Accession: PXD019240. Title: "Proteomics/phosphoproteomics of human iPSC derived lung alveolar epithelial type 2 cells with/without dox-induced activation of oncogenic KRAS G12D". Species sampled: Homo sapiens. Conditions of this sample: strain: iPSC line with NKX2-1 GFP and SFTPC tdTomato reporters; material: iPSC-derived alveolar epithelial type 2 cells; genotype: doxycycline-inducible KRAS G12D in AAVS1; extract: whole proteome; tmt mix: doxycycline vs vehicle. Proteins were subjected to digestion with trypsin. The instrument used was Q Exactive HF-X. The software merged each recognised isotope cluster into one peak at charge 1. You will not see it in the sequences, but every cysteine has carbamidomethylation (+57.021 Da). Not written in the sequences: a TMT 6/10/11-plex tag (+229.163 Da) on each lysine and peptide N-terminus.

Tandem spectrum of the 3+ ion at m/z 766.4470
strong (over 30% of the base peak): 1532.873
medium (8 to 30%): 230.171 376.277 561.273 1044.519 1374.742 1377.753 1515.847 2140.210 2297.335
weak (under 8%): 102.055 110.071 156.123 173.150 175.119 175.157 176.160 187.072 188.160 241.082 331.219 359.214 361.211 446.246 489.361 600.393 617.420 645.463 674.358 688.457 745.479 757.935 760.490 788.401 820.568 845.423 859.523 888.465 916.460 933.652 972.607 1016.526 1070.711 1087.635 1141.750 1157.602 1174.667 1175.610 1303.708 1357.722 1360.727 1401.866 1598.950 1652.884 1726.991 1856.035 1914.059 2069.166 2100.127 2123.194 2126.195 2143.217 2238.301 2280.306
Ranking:
#1 MQQSVYVKDDKIR [fairly confident, 90%]
Precursor mass error: +0.4 ppm
Backbone bonds with an ion: 4 of 12
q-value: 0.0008
Taxon: Homo sapiens
Order not shown by the fragments: Q2-D9, K11-I12
Labelled peaks: 175.119 y1; 230.171 cleaved tag; 361.211 b1; 645.463 y3; 760.490 y4; 1652.884 b10; 2297.335 parent